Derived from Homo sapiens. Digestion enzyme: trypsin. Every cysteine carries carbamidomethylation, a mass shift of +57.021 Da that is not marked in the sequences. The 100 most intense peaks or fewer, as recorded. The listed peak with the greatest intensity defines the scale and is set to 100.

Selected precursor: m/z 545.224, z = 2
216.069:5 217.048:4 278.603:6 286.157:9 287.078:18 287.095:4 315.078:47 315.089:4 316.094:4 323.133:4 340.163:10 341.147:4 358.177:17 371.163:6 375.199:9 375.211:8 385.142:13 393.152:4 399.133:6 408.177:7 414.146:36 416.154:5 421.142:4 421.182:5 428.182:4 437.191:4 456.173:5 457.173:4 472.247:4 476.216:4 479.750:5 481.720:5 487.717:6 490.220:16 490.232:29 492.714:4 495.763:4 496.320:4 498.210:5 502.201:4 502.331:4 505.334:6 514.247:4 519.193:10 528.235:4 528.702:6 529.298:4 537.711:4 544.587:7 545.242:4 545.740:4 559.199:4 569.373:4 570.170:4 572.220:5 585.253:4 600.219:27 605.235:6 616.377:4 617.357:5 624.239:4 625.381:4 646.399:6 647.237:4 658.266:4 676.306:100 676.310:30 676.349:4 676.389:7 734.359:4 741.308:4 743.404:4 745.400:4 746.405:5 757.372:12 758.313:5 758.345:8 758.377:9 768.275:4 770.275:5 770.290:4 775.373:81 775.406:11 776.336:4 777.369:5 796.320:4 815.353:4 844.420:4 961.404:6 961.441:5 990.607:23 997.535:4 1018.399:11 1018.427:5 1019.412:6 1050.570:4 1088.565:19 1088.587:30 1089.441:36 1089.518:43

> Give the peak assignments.
375.199 = y3+ +NNK, 490.220 = y4+ +D, 676.306 = y5+ +W, 775.373 = y6+ +V, 1018.399 = y7+ +Y[Phospho], 315.078 = b2+ +AY[Phospho], 414.146 = b3+ +V, 600.219 = b4+ +W, 358.177 = y3-NH3+, 757.372 = y6-H2O+, 758.345 = y6-NH3+, 287.078 = a2+, 1089.441 = p+, 416.154 = int. WDN, 758.377 = y6-H2O+ isotope

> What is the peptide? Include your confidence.
AY[Phospho]VWDNNK, probability 99%

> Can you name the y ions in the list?
y3, y4, y5, y6 and y7.

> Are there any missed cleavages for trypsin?
None.

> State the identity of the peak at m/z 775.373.
At m/z 775.373 the ion is y6+, which denotes the last 6 residues (VWDNNK), charge 1+.

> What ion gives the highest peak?
m/z 676.306, ion y5+, the last 5 residues (WDNNK), charge 1+.